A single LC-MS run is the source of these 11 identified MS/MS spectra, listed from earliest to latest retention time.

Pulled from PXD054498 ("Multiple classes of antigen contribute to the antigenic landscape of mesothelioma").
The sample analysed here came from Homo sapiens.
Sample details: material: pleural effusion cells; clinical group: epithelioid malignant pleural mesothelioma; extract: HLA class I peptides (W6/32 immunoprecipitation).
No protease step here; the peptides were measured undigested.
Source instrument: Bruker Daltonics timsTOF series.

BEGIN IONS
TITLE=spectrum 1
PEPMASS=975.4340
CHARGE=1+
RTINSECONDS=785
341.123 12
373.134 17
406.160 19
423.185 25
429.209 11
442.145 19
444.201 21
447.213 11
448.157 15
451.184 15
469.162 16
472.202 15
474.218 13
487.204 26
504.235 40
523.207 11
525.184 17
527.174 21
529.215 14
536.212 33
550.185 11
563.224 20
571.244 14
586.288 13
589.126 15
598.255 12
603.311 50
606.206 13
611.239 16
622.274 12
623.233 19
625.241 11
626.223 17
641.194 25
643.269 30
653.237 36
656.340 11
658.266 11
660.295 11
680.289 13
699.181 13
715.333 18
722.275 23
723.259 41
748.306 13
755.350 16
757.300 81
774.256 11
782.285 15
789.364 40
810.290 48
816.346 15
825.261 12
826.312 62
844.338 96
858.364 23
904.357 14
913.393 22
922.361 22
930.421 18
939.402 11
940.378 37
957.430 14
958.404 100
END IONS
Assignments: 447.213: y4, 504.235: y5 +G, 603.311: y6 +V, 789.364: y8 +GE, 373.134: b4, 472.202: b5 +V, 529.215: b6 +G, 643.269: b7 +N, 757.300: b8 +N, 844.338: b9 +S, 429.209: y4-H2O, 487.204: y5-NH3, 586.288: y6-NH3, 715.333: y7-NH3, 625.241: b7-H2O, 626.223: b7-NH3, 826.312: b9-H2O, 444.201: a5, 816.346: a9, 957.430: precursor-H2O, 958.404: precursor-NH3
Match: GEGEVGNNSL
Estimated confidence: near certain, 99%
PTMs: none
Molecular formula: C38H62N12O18
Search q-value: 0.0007
Taxon: Homo sapiens
Observed mass: 974.427 Da

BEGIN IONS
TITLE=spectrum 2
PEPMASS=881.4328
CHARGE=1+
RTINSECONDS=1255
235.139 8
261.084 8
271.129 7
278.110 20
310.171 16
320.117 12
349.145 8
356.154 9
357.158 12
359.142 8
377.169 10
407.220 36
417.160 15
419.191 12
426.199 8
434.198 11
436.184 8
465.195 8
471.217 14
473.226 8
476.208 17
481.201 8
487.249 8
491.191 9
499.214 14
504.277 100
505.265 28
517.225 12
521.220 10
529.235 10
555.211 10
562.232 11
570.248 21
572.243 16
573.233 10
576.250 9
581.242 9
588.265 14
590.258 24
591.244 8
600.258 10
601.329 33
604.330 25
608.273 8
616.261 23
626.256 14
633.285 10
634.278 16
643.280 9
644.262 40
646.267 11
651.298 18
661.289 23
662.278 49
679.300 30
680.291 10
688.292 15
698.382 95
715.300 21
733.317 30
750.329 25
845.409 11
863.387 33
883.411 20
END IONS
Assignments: 505.265: y6, 604.330: y7 +V, 278.110: b2 +YN, 377.169: b3 +V, 434.198: b4 +G, 521.220: b5 +S, 608.273: b6 +S, 679.300: b7 +A, 750.329: b8 +A, 487.249: y6-H2O, 417.160: b4-NH3, 590.258: b6-H2O, 591.244: b6-NH3, 661.289: b7-H2O, 662.278: b7-NH3, 733.317: b8-NH3, 651.298: a7, 863.387: precursor-H2O
Match: YNVGSSAAL
Estimated confidence: near certain, 99%
PTMs: none
Molecular formula: C38H60N10O14
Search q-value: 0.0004
Taxon: Homo sapiens
Observed mass: 880.426 Da

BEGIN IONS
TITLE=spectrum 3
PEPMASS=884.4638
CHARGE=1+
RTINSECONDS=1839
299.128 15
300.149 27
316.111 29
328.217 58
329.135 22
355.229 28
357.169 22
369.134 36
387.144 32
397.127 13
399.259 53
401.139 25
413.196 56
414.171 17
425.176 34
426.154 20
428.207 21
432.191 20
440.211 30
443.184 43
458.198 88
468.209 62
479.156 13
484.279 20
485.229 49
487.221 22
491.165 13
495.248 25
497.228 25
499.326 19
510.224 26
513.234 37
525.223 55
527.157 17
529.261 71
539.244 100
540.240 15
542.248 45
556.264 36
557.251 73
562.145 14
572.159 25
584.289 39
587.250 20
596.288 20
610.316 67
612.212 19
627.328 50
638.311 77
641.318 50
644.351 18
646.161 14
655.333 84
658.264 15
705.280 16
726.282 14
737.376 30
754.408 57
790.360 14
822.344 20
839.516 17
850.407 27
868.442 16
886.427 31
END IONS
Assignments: 328.217: y3 +PVL, 399.259: y4 +A, 316.111: b3 +EEG, 387.144: b4 +A, 557.251: b6 +VA, 369.134: b4-H2O, 468.209: b5-H2O, 539.244: b6-H2O, 529.261: a6, 357.169: internal-EGAV, 540.240: b6-H2O isotope
Match: EEGAVAPVL
Estimated confidence: near certain, 98%
PTMs: none
Molecular formula: C39H65N9O14
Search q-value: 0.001
Taxon: Homo sapiens
Observed mass: 883.457 Da

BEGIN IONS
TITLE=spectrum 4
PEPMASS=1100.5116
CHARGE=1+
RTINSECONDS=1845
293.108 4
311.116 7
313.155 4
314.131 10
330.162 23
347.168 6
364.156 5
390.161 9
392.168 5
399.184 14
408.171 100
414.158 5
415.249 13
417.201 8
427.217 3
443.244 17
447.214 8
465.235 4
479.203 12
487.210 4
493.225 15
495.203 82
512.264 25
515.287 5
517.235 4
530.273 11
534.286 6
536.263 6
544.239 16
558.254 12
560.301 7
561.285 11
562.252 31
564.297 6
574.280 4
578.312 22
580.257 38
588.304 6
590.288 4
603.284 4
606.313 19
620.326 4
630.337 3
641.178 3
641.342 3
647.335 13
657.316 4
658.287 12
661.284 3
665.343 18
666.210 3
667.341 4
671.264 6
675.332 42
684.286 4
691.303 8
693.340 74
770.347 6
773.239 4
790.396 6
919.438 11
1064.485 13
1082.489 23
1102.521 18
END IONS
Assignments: 311.116: y2 +EY, 408.171: y3 +P, 495.203: y4 +S, 658.287: y5 +Y, 330.162: b3 +LTD, 443.244: b4 +L, 606.313: b5 +Y, 693.340: b6 +S, 790.396: b7 +P, 919.438: b8 +E, 293.108: y2-H2O, 390.161: y3-H2O, 588.304: b5-H2O, 675.332: b6-H2O, 415.249: a4, 578.312: a5, 665.343: a6, 1082.489: precursor-H2O, 314.131: internal-SPE, 479.203: internal-DLYS, 493.225: internal-TDLY
Match: LTDLYSPEY
Estimated confidence: near certain, 99%
PTMs: none
Molecular formula: C51H73N9O18
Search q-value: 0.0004
Taxon: Homo sapiens
Observed mass: 1099.504 Da

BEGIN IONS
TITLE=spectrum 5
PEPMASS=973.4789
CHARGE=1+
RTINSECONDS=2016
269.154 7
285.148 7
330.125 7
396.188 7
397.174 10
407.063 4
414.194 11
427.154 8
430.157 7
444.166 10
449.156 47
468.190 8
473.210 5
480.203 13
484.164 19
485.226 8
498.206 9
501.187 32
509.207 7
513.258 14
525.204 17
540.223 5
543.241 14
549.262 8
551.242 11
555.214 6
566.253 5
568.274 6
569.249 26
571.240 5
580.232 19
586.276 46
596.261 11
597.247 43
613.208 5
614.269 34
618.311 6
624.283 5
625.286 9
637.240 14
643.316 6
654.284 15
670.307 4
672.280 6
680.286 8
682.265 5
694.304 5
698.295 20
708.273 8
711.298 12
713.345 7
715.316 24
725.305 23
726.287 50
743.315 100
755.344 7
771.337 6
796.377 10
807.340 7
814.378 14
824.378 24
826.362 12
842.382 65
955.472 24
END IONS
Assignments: 330.125: b3 +AEE, 444.166: b4 +N, 501.187: b5 +G, 614.269: b6 +L, 743.315: b7 +E, 842.382: b8 +V, 484.164: b5-NH3, 596.261: b6-H2O, 597.247: b6-NH3, 725.305: b7-H2O, 726.287: b7-NH3, 586.276: a6, 715.316: a7, 814.378: a8, 285.148: internal-NGL, 414.194: internal-ENGL, 430.157: internal-EENG
Match: AEENGLEVL
Estimated confidence: near certain, 99%
PTMs: none
Molecular formula: C41H68N10O17
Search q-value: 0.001
Taxon: Homo sapiens
Observed mass: 972.472 Da

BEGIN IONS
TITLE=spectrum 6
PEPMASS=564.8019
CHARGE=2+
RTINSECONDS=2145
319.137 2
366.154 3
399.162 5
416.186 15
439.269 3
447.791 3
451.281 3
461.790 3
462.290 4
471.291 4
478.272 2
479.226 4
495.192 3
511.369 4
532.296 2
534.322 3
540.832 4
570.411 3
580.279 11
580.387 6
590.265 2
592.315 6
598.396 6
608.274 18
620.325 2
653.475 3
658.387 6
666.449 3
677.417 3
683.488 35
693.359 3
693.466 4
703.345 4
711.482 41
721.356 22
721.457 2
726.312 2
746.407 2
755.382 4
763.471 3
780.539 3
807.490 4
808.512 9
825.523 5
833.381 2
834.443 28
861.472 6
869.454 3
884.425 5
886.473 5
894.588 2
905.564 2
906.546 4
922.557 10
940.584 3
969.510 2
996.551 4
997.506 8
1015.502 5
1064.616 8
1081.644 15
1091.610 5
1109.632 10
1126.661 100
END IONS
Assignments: 658.387: y5, 886.473: y7 +NN, 1015.502: y8 +E, 608.274: b5, 721.356: b6 +I, 834.443: b7 +L, 997.506: b8 +Y, 869.454: y7-NH3, 590.265: b5-H2O, 703.345: b6-H2O, 580.279: a5, 693.359: a6, 969.510: a8, 366.154: internal-NNH, 478.272: internal-NHIL, 479.226: internal-NNHI, 495.192: internal-ENNH
Match: IENNHILYL
Estimated confidence: near certain, 99%
PTMs: none
Molecular formula: C52H81N13O15
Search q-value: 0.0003
Taxon: Homo sapiens
Observed mass: 1127.589 Da
Probable second peptide in the scan: RLLKSLPNW (2+, m/z 563.84): 319.137: y2, 416.186: y3, 511.369: b4, 598.396: b5, 711.482: b6

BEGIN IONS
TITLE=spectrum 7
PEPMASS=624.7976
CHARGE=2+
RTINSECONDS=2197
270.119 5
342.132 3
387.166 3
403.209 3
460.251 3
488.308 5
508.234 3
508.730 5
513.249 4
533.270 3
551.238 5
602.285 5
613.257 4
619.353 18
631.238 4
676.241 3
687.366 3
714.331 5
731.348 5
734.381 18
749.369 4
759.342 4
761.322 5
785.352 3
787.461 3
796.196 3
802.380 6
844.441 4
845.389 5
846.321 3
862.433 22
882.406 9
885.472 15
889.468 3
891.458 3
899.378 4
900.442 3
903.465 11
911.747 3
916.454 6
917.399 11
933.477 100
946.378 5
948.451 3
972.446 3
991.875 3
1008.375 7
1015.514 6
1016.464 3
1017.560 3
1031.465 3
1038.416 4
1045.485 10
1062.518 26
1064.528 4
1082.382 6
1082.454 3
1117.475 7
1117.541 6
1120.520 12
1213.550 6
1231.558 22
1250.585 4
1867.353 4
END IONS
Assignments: 488.308: y4, 619.353: y5 +M, 734.381: y6 +D, 862.433: y7 +Q, 933.477: y8 +A, 1062.518: y9 +E, 387.166: b3 +WEA, 917.399: b7, 1016.464: b8 +V, 508.730: b8²⁺, 1117.541: b9 +T, 844.441: y7-H2O, 845.389: y7-NH3, 916.454: y8-NH3, 1045.485: y9-NH3, 899.378: b7-H2O
Match: WEAQDMRVTL
Estimated confidence: near certain, 99%
PTMs: none
Molecular formula: C54H85N15O17S
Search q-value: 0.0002
Taxon: Homo sapiens
Observed mass: 1247.581 Da

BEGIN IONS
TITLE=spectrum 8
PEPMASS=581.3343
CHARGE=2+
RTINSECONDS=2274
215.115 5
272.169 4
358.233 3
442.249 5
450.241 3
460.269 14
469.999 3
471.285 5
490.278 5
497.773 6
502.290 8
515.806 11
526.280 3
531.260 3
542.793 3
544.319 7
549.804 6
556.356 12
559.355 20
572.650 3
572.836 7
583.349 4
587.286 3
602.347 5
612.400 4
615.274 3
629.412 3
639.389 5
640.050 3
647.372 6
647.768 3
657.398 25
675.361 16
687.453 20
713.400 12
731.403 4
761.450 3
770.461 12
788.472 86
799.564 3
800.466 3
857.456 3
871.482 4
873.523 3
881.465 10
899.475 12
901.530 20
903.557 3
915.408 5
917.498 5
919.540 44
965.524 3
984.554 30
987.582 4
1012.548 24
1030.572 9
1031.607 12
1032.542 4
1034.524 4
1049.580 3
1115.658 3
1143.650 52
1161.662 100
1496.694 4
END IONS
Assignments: 559.355: y4, 687.453: y5 +K, 788.472: y6 +T, 919.540: y7 +M, 460.269: y7²⁺, 731.403: b6, 917.498: b7 +W, 1030.572: b8 +L, 515.806: b8²⁺, 901.530: y7-H2O, 713.400: b6-H2O, 899.475: b7-H2O, 450.241: b7-H2O²⁺, 1012.548: b8-H2O, 572.836: precursor-NH3²⁺, 1161.662: precursor, 544.319: internal-TKKW, 556.356: internal-KKWL
Match: ELMTKKWLL
Estimated confidence: near certain, 99%
PTMs: none
Molecular formula: C55H92N12O13S
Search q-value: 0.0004
Taxon: Homo sapiens
Observed mass: 1160.654 Da

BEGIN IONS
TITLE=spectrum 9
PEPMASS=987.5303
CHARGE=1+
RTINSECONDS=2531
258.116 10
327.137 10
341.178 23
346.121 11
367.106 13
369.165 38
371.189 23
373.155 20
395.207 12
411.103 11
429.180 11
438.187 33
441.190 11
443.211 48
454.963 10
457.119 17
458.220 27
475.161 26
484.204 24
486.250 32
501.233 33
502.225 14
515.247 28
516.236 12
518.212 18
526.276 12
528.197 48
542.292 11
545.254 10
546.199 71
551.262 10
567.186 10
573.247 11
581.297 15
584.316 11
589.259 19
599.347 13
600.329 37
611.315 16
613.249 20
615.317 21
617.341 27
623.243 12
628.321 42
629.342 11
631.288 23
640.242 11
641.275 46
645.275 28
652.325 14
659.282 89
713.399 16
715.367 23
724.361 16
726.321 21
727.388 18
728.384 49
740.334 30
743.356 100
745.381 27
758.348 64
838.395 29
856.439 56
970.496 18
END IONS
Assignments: 617.341: y6, 745.381: y7 +Q, 371.189: b3 +LEQ, 458.220: b4 +S, 515.247: b5 +G, 628.321: b6 +L, 743.356: b7 +D, 856.439: b8 +L, 599.347: y6-H2O, 727.388: y7-H2O, 728.384: y7-NH3, 441.190: b4-NH3, 611.315: b6-NH3, 726.321: b7-NH3, 838.395: b8-H2O, 600.329: a6, 970.496: precursor-NH3
Match: LEQSGLDLL
Estimated confidence: very likely, 85%
Could also be: LEQSGIDIL (long shot, 15%)
PTMs: none
Molecular formula: C43H74N10O16
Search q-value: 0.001
Observed mass: 986.523 Da

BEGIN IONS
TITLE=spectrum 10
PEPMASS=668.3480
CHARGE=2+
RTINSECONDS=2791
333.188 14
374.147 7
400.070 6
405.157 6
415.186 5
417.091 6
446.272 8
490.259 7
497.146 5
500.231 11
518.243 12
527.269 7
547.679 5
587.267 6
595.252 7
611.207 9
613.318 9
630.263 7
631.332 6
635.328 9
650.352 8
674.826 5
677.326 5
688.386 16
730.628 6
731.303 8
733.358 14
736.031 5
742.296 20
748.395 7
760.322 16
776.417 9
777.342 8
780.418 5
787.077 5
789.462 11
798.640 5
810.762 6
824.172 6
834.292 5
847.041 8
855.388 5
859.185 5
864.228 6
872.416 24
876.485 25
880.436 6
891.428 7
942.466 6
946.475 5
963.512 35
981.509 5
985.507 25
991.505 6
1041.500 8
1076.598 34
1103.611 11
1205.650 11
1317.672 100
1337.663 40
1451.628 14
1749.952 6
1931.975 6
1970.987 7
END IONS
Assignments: 333.188: y2 +KW, 446.272: y3 +L, 688.386: y5 +EI, 789.462: y6 +T, 876.485: y7 +S, 963.512: y8 +S, 1076.598: y9 +L, 777.342: b7, 946.475: y8-NH3, 760.322: b7-NH3, 872.416: b8-H2O, 985.507: b9-H2O, 405.157: internal-SSTE
Match: QMLSSTEILKW
Estimated confidence: near certain, 99%
PTMs: none
Molecular formula: C60H98N14O18S
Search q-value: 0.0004
Taxon: Homo sapiens
Observed mass: 1334.681 Da

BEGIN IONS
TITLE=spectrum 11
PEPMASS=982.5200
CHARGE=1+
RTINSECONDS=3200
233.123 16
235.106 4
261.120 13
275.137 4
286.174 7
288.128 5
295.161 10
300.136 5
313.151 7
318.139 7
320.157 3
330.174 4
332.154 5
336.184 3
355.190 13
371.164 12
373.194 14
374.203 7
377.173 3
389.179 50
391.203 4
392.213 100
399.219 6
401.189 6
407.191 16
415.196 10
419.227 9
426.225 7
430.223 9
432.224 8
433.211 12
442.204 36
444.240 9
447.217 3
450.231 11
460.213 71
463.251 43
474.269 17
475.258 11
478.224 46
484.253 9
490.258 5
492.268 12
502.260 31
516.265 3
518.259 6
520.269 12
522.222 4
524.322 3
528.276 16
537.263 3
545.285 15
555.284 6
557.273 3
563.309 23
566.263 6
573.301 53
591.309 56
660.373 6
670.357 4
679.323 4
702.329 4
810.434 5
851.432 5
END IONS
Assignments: 295.161: y2 +YL, 392.213: y3 +P, 463.251: y4 +A, 810.434: y7 +ISF, 286.174: b3 +TAI, 520.269: b5 +SF, 591.309: b6 +A, 851.432: b8 +PY, 374.203: y3-H2O, 679.323: y6-H2O, 355.190: b4-H2O, 502.260: b5-H2O, 573.301: b6-H2O, 670.357: b7-H2O, 563.309: a6, 332.154: internal-APY, 419.227: internal-AISF
Match: TAISFAPYL
Estimated confidence: near certain, 99%
PTMs: none
Molecular formula: C48H71N9O13
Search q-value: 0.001
Taxon: Homo sapiens
Observed mass: 981.513 Da